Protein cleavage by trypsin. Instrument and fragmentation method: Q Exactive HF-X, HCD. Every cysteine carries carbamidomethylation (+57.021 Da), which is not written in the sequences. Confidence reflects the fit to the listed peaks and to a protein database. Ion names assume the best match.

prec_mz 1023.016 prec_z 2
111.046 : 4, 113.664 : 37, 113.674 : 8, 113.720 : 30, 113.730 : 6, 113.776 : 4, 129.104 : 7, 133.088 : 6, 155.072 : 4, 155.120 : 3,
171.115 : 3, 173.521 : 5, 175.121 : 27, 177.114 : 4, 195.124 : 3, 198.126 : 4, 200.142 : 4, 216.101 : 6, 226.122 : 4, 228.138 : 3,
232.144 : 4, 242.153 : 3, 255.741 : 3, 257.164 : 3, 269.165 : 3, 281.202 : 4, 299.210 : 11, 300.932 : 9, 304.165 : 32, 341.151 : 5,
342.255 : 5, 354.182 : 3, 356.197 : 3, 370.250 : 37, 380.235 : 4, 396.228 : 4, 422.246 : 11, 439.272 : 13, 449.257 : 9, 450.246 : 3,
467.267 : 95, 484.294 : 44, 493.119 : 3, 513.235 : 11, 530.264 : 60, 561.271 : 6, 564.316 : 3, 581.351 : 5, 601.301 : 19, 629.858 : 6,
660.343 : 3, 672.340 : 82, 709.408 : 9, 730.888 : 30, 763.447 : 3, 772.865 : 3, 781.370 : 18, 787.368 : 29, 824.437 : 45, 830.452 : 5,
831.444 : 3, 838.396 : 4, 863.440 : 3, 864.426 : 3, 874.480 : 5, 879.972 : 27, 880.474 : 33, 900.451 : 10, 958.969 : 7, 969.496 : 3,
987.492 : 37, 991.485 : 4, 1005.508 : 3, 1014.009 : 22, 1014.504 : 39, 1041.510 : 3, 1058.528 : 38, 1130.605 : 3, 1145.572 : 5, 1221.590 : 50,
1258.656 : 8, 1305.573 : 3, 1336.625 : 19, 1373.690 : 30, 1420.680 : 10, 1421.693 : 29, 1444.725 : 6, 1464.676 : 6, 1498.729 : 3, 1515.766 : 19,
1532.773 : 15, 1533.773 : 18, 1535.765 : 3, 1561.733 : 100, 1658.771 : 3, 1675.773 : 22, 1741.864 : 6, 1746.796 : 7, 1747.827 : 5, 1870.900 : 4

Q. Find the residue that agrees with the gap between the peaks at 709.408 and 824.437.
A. Here the gap is 115.029, a match for aspartate (D) with its residue mass of 115.027.

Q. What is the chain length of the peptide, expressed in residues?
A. It contains 19 residues.

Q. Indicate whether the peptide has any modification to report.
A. Nope.

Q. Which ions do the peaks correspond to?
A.
y1 +R	175.121
y2 +E	304.165
y4 +PE	530.264
y5 +A	601.301
y6 +A	672.340
y7 +D	787.368
y8 +I	900.451
y11 +YAS	1221.590
y12 +D	1336.625
y13 +Q	1464.676
y14 +P	1561.733
y14++	781.370
y15 +N	1675.773
y15++	838.396
y16 +A	1746.796
y18++ +GL	958.969
b3 +KGL	299.210
b4 +A	370.250
b5 +N	484.294
b6 +P	581.351
b7 +Q	709.408
b8 +D	824.437
b9 +Y	987.492
b10 +A	1058.528
b11 +S	1145.572
b12 +I	1258.656
b13 +D	1373.690
b14 +A	1444.725
b15 +A	1515.766
b17 +PE	1741.864
b18 +E	1870.900
y4-NH3	513.235
y14-NH3++	772.865
b3-H2O	281.202
b5-NH3	467.267
b6-NH3	564.316
b9-H2O	969.496
b10-NH3	1041.510
b15-NH3	1498.729
a4	342.255
precursor-H2O++	1014.009
precursor-NH3++	1014.504
int. GL	171.115
int. PQ-CO	198.126
int. PQ	226.122
int. GLA	242.153
int. PQD	341.151
int. GLAN	356.197
int. LANP	396.228

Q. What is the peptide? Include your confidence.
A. KGLANPQDYASIDAAPEER
Estimated confidence: 99%
Could also be: nothing close